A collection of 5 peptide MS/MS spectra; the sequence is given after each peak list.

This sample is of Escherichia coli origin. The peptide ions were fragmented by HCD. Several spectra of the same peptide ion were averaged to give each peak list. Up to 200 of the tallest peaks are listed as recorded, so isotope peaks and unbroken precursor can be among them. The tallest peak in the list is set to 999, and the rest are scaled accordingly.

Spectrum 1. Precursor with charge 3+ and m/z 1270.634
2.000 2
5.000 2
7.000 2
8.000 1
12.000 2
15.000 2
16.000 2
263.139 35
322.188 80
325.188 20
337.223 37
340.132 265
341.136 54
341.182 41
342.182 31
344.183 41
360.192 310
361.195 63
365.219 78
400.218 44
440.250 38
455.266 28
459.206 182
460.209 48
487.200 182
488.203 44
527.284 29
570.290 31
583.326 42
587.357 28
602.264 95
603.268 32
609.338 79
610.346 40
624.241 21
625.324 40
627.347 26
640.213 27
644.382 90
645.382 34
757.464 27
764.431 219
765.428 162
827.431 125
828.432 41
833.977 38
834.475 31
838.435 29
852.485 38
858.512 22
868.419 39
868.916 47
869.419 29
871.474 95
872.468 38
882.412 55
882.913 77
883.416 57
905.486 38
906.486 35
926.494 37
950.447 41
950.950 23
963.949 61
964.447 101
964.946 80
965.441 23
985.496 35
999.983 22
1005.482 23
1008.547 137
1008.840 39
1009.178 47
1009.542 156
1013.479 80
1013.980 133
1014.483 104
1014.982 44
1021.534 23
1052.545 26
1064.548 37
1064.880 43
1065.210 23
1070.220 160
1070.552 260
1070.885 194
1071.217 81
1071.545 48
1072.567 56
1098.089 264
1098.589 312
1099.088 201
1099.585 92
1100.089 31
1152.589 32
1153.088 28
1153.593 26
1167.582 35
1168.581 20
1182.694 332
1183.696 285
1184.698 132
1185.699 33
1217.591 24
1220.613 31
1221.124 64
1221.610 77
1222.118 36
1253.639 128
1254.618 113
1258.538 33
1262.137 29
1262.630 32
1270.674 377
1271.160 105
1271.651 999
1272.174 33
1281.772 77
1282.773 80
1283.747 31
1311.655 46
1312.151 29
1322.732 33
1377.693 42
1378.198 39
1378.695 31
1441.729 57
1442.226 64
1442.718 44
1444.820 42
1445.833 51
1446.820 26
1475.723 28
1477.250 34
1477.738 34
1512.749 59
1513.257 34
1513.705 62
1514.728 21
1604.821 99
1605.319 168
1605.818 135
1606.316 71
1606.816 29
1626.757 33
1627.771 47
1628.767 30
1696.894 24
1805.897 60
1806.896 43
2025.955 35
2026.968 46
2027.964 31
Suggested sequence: GEDTAKALAAGADVVHFDVMDN(deam)HYVPNLTIGPMVLK
Probability correct: 98%
Runners-up: none
Molecular formula: C169H265N43O53S2; Theoretical neutral mass: 3808.8804 Da; Cleavages seen: 19 of 35
Assignments: 1182.69 y11 | 360.19 internal YVP | 1183.70 y11 iso1 | 1605.32 y30^2+ iso1 | 1605.82 y30^2+ iso2 | 1184.70 y11 iso2 | 1253.64 b14-17 | 827.43 b17^2+ | 1604.82 y30^2+ | 602.26 b6 | 644.38 y6 | 1282.77 y12 iso1 | 1281.77 y12 | 1221.61 y21^2+ iso1 | 1606.32 y30^2+ iso3 | 1442.23 y26^2+ iso1 | 1221.12 y21^2+ | 361.20 internal YVP iso1 | 1512.75 y28^2+ | 1441.73 y26^2+ | 1445.83 y13 iso1 | 1311.66 y23-17^2+ | 1442.72 y26^2+ iso2 | 1377.69 y24^2+ | 1444.82 y13 | 583.33 y11-17^2+ | 1378.20 y24^2+ iso1 | 1222.12 y21^2+ iso2 | 985.50 b11 | 1513.26 y28^2+ iso1 | 645.38 y6 iso1 | 1477.25 y27^2+ | 1477.74 y27^2+ iso1 | 1185.70 y11 iso3 | 1152.59 y20^2+ | 603.27 b6 iso1 | 1262.63 y22-17^2+ iso1 | 1378.70 y24^2+ iso2 | 1262.14 y22-17^2+ | 1312.15 y23-17^2+ iso1 | 587.36 y5 | 1153.09 y20^2+ iso1 | 757.46 y7 | 1446.82 y13 iso2 | 627.35 y6-17 | 1153.59 y20^2+ iso2 | 1696.89 y15 | 1021.53 y18^2+ | 858.51 y8 | 999.98 b20^2+ | 325.19 internal PNL

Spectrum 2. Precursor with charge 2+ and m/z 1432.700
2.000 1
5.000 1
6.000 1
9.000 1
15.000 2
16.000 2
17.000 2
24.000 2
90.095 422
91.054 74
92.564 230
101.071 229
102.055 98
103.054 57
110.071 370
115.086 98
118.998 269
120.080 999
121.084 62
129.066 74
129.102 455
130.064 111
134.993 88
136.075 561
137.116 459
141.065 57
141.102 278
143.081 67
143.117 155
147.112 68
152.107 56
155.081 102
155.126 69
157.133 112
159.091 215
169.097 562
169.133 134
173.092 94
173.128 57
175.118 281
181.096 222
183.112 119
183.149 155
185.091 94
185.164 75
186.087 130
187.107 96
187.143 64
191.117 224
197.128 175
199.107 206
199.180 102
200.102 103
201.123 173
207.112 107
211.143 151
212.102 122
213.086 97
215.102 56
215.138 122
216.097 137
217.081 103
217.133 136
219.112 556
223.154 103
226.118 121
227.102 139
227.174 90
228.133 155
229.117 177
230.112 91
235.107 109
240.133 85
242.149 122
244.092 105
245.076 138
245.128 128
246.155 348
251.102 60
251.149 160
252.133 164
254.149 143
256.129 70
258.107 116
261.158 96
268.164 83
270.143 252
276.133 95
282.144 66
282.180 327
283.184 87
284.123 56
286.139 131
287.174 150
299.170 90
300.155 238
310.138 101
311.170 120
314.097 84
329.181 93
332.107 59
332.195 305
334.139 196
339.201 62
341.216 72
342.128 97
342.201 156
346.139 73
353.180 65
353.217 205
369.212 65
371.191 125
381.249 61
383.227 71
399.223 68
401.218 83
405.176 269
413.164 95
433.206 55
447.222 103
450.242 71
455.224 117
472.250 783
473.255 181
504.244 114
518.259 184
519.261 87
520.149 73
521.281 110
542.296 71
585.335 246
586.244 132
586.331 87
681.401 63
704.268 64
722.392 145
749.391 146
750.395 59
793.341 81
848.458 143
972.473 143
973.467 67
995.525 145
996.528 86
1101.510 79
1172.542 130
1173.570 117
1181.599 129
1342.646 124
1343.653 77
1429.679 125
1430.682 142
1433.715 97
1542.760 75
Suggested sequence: FAIIDAVNGEEYLSGLAECFHLPEAR
Probability correct: 90%
Runners-up: none
Molecular formula: C129H194N32O40S; Theoretical neutral mass: 2863.3851 Da; Cleavages seen: 13 of 25
Assignments: 120.08 imm(F) | 472.25 y4 | 136.08 imm(Y) | 219.11 b2 | 110.07 imm(H) | 246.16 y2 | 332.20 b3 | 175.12 y1 | 585.34 y5 | 300.16 internal IDA | 191.12 a2 | 473.26 y4 iso1 | 342.20 internal IID | 722.39 y6 | 972.47 y8 | 1430.68 y13 iso1 | 286.14 internal DAV | 1172.54 y10 | 371.19 internal GLAE | 1429.68 y13 | 1342.65 y12 | 242.15 internal GLA | 455.22 y4-17 | 102.06 imm(E) | 329.18 internal SGLA | 586.33 y5 iso1 | 1101.51 y9 | 1343.65 y12 iso1 | 1542.76 y14 | 542.30 b5-18 | 399.22 internal IDAV | 973.47 y8 iso1 | 121.08 imm(F) iso1

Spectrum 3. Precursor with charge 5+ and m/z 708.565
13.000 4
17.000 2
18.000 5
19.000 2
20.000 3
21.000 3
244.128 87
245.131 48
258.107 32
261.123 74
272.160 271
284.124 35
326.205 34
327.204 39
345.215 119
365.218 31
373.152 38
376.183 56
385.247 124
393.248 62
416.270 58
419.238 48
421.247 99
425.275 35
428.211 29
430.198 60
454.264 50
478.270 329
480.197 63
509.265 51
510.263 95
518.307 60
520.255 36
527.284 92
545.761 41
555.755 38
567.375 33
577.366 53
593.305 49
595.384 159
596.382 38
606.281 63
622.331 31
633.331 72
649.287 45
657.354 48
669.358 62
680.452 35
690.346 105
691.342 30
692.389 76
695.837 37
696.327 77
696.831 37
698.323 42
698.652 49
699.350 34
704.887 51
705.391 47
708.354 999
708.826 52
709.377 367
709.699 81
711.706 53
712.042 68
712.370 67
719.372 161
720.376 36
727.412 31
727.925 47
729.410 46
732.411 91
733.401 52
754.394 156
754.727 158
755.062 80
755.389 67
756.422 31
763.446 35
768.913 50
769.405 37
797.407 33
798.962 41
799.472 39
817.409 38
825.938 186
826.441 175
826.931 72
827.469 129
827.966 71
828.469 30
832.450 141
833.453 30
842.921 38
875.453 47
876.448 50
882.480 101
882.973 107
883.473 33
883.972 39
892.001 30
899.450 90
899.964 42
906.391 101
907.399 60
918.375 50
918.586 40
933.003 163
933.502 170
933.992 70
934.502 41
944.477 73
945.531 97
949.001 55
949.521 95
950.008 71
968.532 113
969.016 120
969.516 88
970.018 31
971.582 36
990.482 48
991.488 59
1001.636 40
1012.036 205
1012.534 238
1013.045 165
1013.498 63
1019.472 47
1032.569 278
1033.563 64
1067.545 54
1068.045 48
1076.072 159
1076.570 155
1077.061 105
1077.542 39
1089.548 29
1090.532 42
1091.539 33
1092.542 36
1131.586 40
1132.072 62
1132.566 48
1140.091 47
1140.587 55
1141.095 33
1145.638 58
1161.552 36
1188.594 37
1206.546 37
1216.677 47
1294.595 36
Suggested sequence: FASGSQAEQLAAVQQSATINQAWQTLRHPLMR
Probability correct: 99%
Runners-up: none
Molecular formula: C153H244N48O47S; Theoretical neutral mass: 3537.7899 Da; Cleavages seen: 16 of 31
Assignments: 1012.53 y17^2+ iso1 | 1012.04 y17^2+ | 825.94 y13^2+ | 826.44 y13^2+ iso1 | 933.50 y15^2+ iso1 | 1013.05 y17^2+ iso2 | 933.00 y15^2+ | 1076.07 y18^2+ | 1076.57 y18^2+ iso1 | 968.53 y16^2+ | 882.97 y14^2+ iso1 | 1077.06 y18^2+ iso2 | 906.39 b9 | 882.48 y14^2+ | 826.93 y13^2+ iso2 | 933.99 y15^2+ iso2 | 1132.07 y19-17^2+ iso1 | 669.36 y10^2+ | 907.40 b9 iso1 | 991.49 a10 | 1140.59 y19^2+ iso1 | 1067.55 y18-17^2+ | 704.89 y11^2+ | 768.91 y12^2+ | 1132.57 y19-17^2+ iso2 | 1068.05 y18-17^2+ iso1 | 419.24 y3 | 705.39 y11^2+ iso1 | 1140.09 y19^2+ | 1019.47 b10 | 649.29 b7 | 1090.53 b11 | 934.50 y15^2+ iso3 | 1131.59 y19-17^2+ | 883.97 y14^2+ iso3 | 817.41 y13-17^2+ | 769.41 y12^2+ iso1 | 1161.55 b12 | 1092.54 b11 iso2 | 1091.54 b11 iso1 | 1141.10 y19^2+ iso2 | 883.47 y14^2+ iso2 | 622.33 y15^3+

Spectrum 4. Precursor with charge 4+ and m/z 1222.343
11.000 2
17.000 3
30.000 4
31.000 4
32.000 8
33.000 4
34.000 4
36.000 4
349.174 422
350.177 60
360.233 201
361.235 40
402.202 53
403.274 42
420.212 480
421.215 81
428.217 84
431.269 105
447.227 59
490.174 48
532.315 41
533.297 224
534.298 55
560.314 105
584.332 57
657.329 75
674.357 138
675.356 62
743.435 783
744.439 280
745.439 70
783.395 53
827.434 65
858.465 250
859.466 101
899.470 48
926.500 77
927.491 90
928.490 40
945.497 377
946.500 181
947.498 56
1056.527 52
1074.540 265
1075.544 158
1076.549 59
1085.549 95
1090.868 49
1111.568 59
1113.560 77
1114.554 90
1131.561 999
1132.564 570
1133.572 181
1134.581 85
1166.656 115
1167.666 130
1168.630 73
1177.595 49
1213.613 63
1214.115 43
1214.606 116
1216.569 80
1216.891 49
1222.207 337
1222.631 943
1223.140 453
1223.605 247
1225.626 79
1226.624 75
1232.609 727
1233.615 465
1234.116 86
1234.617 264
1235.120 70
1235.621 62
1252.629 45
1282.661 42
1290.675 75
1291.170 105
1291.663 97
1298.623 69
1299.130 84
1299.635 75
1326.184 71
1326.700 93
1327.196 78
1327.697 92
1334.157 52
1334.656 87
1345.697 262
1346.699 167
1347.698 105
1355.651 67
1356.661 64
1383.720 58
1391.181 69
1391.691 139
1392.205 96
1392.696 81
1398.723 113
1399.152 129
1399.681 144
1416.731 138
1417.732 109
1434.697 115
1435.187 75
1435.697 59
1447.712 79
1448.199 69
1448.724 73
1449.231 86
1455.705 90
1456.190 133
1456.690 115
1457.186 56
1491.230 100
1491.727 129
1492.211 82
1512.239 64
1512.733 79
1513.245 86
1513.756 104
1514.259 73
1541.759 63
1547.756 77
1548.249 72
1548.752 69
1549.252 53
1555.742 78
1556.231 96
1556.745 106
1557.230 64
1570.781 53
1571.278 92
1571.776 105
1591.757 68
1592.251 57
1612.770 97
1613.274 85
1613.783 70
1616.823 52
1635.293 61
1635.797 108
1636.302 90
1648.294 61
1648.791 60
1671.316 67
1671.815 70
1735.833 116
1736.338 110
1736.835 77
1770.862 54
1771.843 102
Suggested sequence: FVIAENPQWWQQFLKDHVSILAMN(deam)EDEAEALTGESDPLLASDK
Probability correct: 99%
Runners-up: none
Molecular formula: C219H329N53O72S; Theoretical neutral mass: 4885.3433 Da; Cleavages seen: 22 of 42
Assignments: 1131.56 y11 | 743.44 y7 | 1232.61 y12 | 1132.56 y11 iso1 | 420.21 y4 | 1233.62 y12 iso1 | 349.17 y3 | 945.50 y9 | 744.44 y7 iso1 | 1074.54 y10 | 1234.62 y12 iso2 | 1345.70 y13 | 858.47 y8 | 533.30 y5 | 360.23 b3 | 946.50 y9 iso1 | 1133.57 y11 iso2 | 1346.70 y13 iso1 | 1075.54 y10 iso1 | 1399.68 b11 | 1416.73 y14 | 674.36 b6 | 1214.61 y12-18 | 1735.83 b29^2+ | 1398.72 y14-18 | 1736.34 b29^2+ iso1 | 1417.73 y14 iso1 | 1347.70 y13 iso2 | 431.27 b4 | 560.31 b5 | 1291.17 b21^2+ iso1 | 859.47 y8 iso1 | 1291.66 b21^2+ iso2 | 1085.55 b9 | 927.49 y9-18 | 1114.55 b28^3+ | 1134.58 y11 iso3 | 428.22 internal IAEN | 421.22 y4 iso1 | 1225.63 b20-17^2+ | 1736.84 b29^2+ iso2 | 1113.56 y11-18 | 1290.68 b21^2+ | 657.33 b6-17 | 1671.82 b28^2+ iso1 | 745.44 y7 iso2 | 1671.32 b28^2+ | 675.36 b6 iso1 | 1235.62 y12 iso3 | 350.18 y3 iso1 | 1076.55 y10 iso2 | 947.50 y9 iso2 | 534.30 y5 iso1 | 402.20 y4-18 | 1616.82 y16 | 1056.53 y10-18 | 1177.60 b19^2+ | 1090.87 b27^3+ | 899.47 b8 | 403.27 a4 | 532.32 a5 | 361.24 b3 iso1 | 928.49 y9-18 iso1

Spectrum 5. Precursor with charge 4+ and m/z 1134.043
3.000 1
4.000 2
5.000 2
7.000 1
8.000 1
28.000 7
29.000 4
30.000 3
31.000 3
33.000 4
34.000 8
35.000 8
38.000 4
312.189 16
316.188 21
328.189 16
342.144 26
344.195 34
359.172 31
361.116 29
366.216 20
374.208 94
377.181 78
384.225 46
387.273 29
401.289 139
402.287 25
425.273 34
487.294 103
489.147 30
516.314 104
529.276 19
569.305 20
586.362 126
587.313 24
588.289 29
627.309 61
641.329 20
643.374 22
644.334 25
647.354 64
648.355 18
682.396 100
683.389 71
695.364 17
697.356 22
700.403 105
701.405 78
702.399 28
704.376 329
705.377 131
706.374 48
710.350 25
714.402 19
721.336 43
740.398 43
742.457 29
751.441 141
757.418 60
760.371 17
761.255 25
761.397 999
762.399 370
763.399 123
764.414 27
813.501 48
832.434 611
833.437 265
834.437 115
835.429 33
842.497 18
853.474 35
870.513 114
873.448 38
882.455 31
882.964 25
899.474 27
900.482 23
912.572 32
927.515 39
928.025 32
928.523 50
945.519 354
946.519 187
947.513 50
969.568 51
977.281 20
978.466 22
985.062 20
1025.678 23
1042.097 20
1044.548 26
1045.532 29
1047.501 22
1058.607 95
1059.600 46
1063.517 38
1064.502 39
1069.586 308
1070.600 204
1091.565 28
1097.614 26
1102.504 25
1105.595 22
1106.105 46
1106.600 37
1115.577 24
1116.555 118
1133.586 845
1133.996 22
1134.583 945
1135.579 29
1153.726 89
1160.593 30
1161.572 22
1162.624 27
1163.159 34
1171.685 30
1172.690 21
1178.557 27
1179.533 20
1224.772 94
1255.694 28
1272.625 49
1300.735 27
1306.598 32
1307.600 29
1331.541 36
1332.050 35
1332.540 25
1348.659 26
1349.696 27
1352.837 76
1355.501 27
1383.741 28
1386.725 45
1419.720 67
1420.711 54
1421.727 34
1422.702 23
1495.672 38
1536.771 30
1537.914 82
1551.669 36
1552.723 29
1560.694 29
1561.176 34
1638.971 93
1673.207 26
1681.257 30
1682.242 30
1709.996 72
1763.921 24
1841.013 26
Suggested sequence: FQTPLIPDLHDAAPFVN(deam)ETGSDSSSMDN(deam)MLELLLAGGMDIIR
Probability correct: 90%
Runners-up: none
Molecular formula: C197H310N48O68S3; Theoretical neutral mass: 4532.1437 Da; Cleavages seen: 15 of 41
Assignments: 761.40 y7 | 832.43 y8 | 762.40 y7 iso1 | 945.52 y9 | 704.38 y6 | 833.44 y8 iso1 | 946.52 y9 iso1 | 401.29 y3 | 705.38 y6 iso1 | 763.40 y7 iso2 | 834.44 y8 iso2 | 700.40 b6 | 516.31 y4 | 682.40 b6-18 | 1058.61 y10 | 377.18 b3 | 701.41 b6 iso1 | 683.39 b6-18 iso1 | 1419.72 b13 | 647.35 y5 | 1420.71 b13 iso1 | 947.51 y9 iso2 | 706.37 y6 iso2 | 1059.60 y10 iso1 | 927.52 y9-18 | 873.45 b16-17^2+ | 1551.67 b29-18^2+ | 1421.73 b13 iso2 | 425.27 internal TPLI | 344.20 internal PFV | 835.43 y8 iso3 | 359.17 b3-18 | 1171.69 y11 | 361.12 internal GGMD | 702.40 b6 iso2 | 1162.62 b10 | 764.41 y14-17^2+ | 1300.74 y12 | 402.29 y3 iso1 | 587.31 b5 | 1172.69 y11 iso1 | 569.31 b5-18 | 648.36 y5 iso1 | 312.19 internal TPL